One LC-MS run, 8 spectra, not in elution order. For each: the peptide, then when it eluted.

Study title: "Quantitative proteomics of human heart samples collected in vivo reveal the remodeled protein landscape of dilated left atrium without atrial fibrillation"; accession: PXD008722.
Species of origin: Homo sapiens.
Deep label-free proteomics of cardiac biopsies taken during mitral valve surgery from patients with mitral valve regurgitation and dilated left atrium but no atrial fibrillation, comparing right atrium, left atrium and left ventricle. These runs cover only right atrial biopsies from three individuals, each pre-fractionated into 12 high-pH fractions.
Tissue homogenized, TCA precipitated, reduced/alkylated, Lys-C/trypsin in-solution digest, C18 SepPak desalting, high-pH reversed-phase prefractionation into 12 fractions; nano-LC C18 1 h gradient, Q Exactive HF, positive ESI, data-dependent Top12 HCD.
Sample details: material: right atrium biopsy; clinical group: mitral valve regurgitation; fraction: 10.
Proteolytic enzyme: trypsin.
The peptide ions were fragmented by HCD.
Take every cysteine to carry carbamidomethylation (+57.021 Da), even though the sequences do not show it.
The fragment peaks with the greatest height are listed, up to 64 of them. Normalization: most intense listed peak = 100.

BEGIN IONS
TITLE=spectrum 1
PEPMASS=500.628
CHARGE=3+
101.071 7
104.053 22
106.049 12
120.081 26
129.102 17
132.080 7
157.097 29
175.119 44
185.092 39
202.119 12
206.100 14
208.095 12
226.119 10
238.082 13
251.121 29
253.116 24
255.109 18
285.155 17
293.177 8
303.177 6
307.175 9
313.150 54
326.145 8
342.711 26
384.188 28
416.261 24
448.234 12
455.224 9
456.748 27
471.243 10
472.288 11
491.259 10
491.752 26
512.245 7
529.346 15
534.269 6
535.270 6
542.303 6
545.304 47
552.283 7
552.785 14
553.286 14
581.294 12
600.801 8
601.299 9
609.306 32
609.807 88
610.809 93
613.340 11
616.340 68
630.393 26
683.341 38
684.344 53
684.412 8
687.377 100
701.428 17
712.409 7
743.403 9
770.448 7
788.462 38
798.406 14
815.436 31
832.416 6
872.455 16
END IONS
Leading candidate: RKQEAVSATIIQR (confident, 99%)
Peak annotations: y1 at 175.119, y7 at 788.462, y5 at 630.393, y3 at 416.261, y6 at 701.428, y4 at 529.346, b5 at 613.340, b5^2+ at 307.175, a6 at 684.412, b6 at 712.409, imm(Q) at 101.071, y7-H2O at 770.448, y2 at 303.177, b4 at 542.303
Retention time: 15.9 min

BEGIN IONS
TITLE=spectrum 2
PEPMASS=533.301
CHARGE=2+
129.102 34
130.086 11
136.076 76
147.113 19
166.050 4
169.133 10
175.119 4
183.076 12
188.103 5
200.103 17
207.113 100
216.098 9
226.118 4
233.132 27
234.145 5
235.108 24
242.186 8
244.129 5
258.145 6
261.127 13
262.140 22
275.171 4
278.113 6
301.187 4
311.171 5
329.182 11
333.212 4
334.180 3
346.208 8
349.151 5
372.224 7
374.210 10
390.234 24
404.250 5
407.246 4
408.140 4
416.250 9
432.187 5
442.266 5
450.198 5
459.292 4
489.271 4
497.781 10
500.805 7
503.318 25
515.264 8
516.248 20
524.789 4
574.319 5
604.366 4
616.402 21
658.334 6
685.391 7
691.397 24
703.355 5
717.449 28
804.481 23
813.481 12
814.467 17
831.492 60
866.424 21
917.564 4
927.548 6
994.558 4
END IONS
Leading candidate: AYNTLIKDK (confident, 99%)
Peak annotations: a2 at 207.113, imm(Y) at 136.076, y7 at 831.492, y1-H2O at 129.102, y6 at 717.449, y4 at 503.318, y3 at 390.234, b2 at 235.108, y2 at 262.140, y5 at 616.402, y1 at 147.113, y7-NH3 at 814.467, y7-H2O at 813.481, internal NTL at 329.182, y1-NH3 at 130.086, y8^2+ at 497.781, y7^2+ at 416.250, internal NT at 216.098, internal IK at 242.186, y3-H2O at 372.224, internal YN at 278.113, internal NT-CO at 188.103, y2-H2O at 244.129, b4-H2O at 432.187, internal NTLI at 442.266, internal NTL-H2O at 311.171, b3 at 349.151, b4 at 450.198, y8-NH3^2+ at 489.271, y8 at 994.558, y7-H2O^2+ at 407.246, prec-NH3^2+ at 524.789
Retention time: 16.2 min

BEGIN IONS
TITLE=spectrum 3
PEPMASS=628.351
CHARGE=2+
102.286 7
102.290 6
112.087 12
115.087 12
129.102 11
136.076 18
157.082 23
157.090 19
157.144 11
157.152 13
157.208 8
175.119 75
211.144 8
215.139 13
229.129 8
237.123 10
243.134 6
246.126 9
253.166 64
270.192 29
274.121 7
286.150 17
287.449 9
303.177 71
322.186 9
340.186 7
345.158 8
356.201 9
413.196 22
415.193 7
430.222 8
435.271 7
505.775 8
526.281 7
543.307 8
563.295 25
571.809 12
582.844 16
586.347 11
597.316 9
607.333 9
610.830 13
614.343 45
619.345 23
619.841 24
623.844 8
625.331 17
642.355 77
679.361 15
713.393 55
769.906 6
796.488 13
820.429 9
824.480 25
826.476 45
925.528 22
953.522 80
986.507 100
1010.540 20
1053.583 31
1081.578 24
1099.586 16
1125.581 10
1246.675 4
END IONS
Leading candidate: LRCLAPLEGAR (confident, 99%)
Peak annotations: y9 at 986.507, b8 at 953.522, y6 at 642.355, y1 at 175.119, y3 at 303.177, b2-NH3 at 253.166, y7 at 713.393, y8 at 826.476, b5 at 614.343, a10 at 1053.583, b2 at 270.192, b7 at 824.480, y10-NH3^2+ at 563.295, b10 at 1081.578, prec-NH3^2+ at 619.841, prec-H2O^2+ at 619.345, b3-NH3 at 413.196, a8 at 925.528, b9 at 1010.540, y3-NH3 at 286.150, y6-NH3 at 625.331, a7 at 796.488, internal LE-CO at 215.139, y10^2+ at 571.809, imm(R-NH3) at 112.087, a5 at 586.347, y10-NH3 at 1125.581, b6^2+ at 356.201, b5-NH3 at 597.316, internal CL-CO at 246.126, y2-NH3 at 229.129, b4 at 543.307, b3 at 430.222, internal PL at 211.144, internal CLA at 345.158, b9^2+ at 505.775, b4-NH3 at 526.281, y4-NH3 at 415.193, internal PLE at 340.186, internal CL at 274.121, internal LE at 243.134
Retention time: 26.4 min

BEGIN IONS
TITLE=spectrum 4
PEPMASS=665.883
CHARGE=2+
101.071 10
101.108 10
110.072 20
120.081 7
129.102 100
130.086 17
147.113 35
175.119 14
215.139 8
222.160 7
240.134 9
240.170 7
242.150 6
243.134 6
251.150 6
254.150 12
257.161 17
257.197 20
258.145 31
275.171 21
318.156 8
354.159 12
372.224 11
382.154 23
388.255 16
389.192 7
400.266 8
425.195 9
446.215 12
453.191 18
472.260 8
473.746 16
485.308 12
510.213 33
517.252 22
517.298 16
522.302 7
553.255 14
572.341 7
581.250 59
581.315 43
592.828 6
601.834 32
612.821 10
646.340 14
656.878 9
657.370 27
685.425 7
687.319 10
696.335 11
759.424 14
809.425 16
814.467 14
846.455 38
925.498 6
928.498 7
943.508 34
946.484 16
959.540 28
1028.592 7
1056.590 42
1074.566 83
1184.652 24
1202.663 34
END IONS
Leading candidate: KKDLSLEEIQK (confident, 99%)
Peak annotations: y1-H2O at 129.102, y9 at 1074.566, b9 at 1056.590, y7 at 846.455, y1 at 147.113, b8 at 943.508, y10 at 1202.663, y10^2+ at 601.834, y2-NH3 at 258.145, y8 at 959.540, prec-NH3^2+ at 657.370, b10 at 1184.652, y2 at 275.171, b2 at 257.197, y2-H2O at 257.161, y1-NH3 at 130.086, y3 at 388.255, y4 at 517.298, y6 at 759.424, y5 at 646.340, b7 at 814.467, b4 at 485.308, b3 at 372.224, imm(Q) at 101.071, a1 at 101.108, prec-H2O^2+ at 656.878, internal LE-CO at 215.139, b8^2+ at 472.260, b2-NH3 at 240.170, b5 at 572.341, b6 at 685.425, a9 at 1028.592, b10^2+ at 592.828, internal LE at 243.134, internal IQ at 242.150, b8-H2O at 925.498
Retention time: 18.5 min

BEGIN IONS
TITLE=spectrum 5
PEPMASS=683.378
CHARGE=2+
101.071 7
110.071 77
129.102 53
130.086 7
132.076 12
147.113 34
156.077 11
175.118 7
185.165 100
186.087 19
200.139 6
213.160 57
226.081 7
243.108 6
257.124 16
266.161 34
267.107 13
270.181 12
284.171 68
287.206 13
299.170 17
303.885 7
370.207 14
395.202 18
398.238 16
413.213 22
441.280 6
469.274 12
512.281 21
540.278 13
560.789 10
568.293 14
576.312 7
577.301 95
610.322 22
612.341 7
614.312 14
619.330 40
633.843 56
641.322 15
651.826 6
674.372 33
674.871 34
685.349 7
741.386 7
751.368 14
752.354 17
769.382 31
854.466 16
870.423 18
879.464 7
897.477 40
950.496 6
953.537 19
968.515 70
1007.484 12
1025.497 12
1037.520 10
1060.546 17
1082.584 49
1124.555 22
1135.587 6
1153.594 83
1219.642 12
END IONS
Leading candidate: VLGQAKQEVEHK (confident, 99%)
Peak annotations: a2 at 185.165, y10^2+ at 577.301, y10 at 1153.594, imm(H) at 110.071, y8 at 968.515, y2 at 284.171, b2 at 213.160, y11^2+ at 633.843, y1-H2O at 129.102, b10 at 1082.584, y7 at 897.477, y2-H2O at 266.161, prec-H2O^2+ M+1 at 674.871, y1 at 147.113, prec-H2O^2+ at 674.372, y6 at 769.382, y3 at 413.213, b11^2+ at 610.322, y4 at 512.281, b9 at 953.537, internal GQ at 186.087, y3-H2O at 395.202, internal LGQ at 299.170, y6-NH3 at 752.354, b8 at 854.466, b4 at 398.238, internal GQA at 257.124, y5 at 641.322, internal LGQA at 370.207, y6-H2O at 751.368, y10-H2O^2+ at 568.293, y9-NH3^2+ at 540.278, internal EH at 267.107, b5 at 469.274, b11 at 1219.642, b3 at 270.181, y1-NH3 at 130.086, y7-H2O at 879.464, imm(Q) at 101.071, y8-H2O at 950.496, y10-H2O at 1135.587, internal AK at 200.139, a5 at 441.280
Retention time: 9.8 min

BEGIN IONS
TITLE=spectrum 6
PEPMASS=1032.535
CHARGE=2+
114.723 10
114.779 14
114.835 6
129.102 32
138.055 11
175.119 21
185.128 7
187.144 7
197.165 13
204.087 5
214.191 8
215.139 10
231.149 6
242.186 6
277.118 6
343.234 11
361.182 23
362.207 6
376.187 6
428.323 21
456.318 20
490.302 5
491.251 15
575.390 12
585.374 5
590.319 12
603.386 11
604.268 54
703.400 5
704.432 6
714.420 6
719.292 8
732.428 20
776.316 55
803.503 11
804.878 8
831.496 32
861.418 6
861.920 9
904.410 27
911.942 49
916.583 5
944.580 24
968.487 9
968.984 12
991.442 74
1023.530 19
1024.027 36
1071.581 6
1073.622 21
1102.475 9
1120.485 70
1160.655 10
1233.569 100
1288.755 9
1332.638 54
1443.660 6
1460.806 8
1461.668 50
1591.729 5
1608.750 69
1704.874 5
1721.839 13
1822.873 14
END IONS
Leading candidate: KITIFEVLESKGDNEGER (confident, 99%)
Peak annotations: y11 at 1233.569, y9 at 991.442, y10 at 1120.485, y14 at 1608.750, y7 at 776.316, y12 at 1332.638, y5 at 604.268, y13 at 1461.668, y16^2+ at 911.942, prec-NH3^2+ at 1024.027, b7 at 831.496, y8 at 904.410, b8 at 944.580, y3 at 361.182, b9 at 1073.622, a4 at 428.323, y1 at 175.119, b6 at 732.428, b4 at 456.318, prec-H2O^2+ at 1023.530, internal TIFE at 491.251, y16 at 1822.873, y15 at 1721.839, y17^2+ M+1 at 968.984, a5 at 575.390, b3 at 343.234, b5 at 603.386, a7 at 803.503, internal IT at 215.139, b10 at 1160.655, y17^2+ at 968.487, b11 at 1288.755, y15^2+ M+1 at 861.920, y10-H2O at 1102.475, y14^2+ at 804.878, a2 at 214.191, b13 at 1460.806, y6 at 719.292, internal IT-CO at 187.144, y13-H2O at 1443.660, y15^2+ at 861.418, b6-H2O at 714.420, b2 at 242.186, internal TIF at 362.207, internal FEV at 376.187, internal FE at 277.118, a6 at 704.432, b5-H2O at 585.374, a8 at 916.583, y14-NH3 at 1591.729
Retention time: 46.3 min

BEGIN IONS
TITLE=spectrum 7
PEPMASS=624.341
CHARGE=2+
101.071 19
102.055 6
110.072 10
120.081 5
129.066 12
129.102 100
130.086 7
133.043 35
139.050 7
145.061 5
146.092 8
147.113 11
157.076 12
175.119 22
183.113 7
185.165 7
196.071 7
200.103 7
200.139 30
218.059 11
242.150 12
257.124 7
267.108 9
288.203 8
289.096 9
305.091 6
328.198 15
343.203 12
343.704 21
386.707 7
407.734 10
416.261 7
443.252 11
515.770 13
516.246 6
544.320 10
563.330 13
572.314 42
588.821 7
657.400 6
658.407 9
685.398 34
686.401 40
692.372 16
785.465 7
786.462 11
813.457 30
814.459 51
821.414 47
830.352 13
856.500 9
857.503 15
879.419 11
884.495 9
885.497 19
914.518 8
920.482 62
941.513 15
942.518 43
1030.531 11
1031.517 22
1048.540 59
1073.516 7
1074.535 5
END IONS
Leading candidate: AKQVEEFLQR (confident, 99%)
Peak annotations: y7 at 920.482, y8 at 1048.540, y6 at 821.414, b2 at 200.139, y8-NH3 at 1031.517, y1 at 175.119, imm(Q) at 101.071, y5 at 692.372, b3 at 328.198, y8-H2O^2+ at 515.770, y4 at 563.330, y8-H2O at 1030.531, b2-NH3 at 183.113, y9^2+ at 588.821, y3 at 416.261, imm(E) at 102.055, imm(F) at 120.081
Retention time: 24.4 min

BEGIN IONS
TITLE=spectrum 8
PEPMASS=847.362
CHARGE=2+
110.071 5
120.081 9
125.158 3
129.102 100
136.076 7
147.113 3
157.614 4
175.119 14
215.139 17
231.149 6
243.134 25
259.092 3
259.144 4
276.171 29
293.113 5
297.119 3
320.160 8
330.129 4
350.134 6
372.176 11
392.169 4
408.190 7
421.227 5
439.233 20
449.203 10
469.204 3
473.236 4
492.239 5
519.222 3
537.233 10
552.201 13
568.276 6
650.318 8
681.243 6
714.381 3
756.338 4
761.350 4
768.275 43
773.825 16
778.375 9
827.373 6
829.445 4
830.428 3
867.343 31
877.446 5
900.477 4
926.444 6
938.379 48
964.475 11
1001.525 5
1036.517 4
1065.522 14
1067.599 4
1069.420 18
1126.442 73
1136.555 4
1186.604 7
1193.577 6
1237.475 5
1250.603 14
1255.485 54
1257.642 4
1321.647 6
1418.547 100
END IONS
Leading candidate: FKYEGMAVSECGCR (confident, 99%)
Peak annotations: y12 at 1418.547, y10 at 1126.442, y11 at 1255.485, y8 at 938.379, y6 at 768.275, y7 at 867.343, b2 at 276.171, b3 at 439.233, y9 at 1069.420, y13^2+ at 773.825, y1 at 175.119, y4 at 552.201, imm(F) at 120.081, imm(Y) at 136.076, b4 at 568.276, y5 at 681.243, b8 at 926.444, b7 at 827.373, internal YEG at 350.134, y11-H2O at 1237.475, internal YE at 293.113, b3-H2O at 421.227, b6 at 756.338, b2-NH3 at 259.144, y3 at 392.169
Likely also present: LEEAGGATSVQIEM[+15.9949]NK (2+), giving y1 at 147.113, b2 at 243.134, b3 at 372.176, y3 at 408.190, y4 at 537.233, y5 at 650.318, y6 at 778.375, y7 at 877.446, y8 at 964.475, y9 at 1065.522, y10 at 1136.555, y11 at 1193.577, y12 at 1250.603, y13 at 1321.647
Retention time: 28.0 min